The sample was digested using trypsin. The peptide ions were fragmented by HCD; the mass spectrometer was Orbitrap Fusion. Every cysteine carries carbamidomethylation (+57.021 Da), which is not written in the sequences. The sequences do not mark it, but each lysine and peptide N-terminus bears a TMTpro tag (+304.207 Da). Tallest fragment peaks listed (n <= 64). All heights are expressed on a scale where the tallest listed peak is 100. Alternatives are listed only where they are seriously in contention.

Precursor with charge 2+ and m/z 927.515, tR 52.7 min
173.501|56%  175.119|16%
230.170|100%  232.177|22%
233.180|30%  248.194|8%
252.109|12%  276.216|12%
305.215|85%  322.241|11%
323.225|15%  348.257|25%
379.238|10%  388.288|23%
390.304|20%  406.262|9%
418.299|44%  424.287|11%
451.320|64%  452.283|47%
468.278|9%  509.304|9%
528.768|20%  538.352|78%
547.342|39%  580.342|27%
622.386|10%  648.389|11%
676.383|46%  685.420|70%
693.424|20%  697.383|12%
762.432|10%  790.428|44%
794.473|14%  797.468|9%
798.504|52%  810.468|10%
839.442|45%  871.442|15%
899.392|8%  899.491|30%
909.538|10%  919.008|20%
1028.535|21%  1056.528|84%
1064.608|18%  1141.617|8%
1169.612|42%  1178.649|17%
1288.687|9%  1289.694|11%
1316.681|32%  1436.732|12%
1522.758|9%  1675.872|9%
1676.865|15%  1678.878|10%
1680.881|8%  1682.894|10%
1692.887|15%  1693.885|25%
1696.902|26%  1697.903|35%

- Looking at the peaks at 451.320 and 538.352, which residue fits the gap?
  Gap of 87.032 observed, consistent with residue mass 87.032 for serine (S).

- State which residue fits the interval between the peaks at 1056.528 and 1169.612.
  The observed gap, 113.084, agrees with the residue mass of leucine or isoleucine (L/I), 113.084.

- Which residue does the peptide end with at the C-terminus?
  K, that is, lysine.

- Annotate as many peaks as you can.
  451.320 y1 | 538.352 y2 | 685.420 y3 | 798.504 y4 | 1064.608 y6 | 1178.649 y7 | 1436.732 y9 | 418.299 b1 | 547.342 b2 | 676.383 b3 | 790.428 b4 | 1056.528 b6 | 528.768 b6++ | 1169.612 b7 | 1316.681 b8 | 909.538 y5-H2O | 390.304 a1 | 648.389 a3 | 762.432 a4 | 1028.535 a6 | 1141.617 a7 | 1288.687 a8 | 919.008 precursor-NH3++ | 252.109 internal NH | 305.215 tag ion | 1289.694 a8 isotope

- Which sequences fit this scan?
  LEENHELFSK (almost certain)

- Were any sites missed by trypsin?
  Zero missed sites.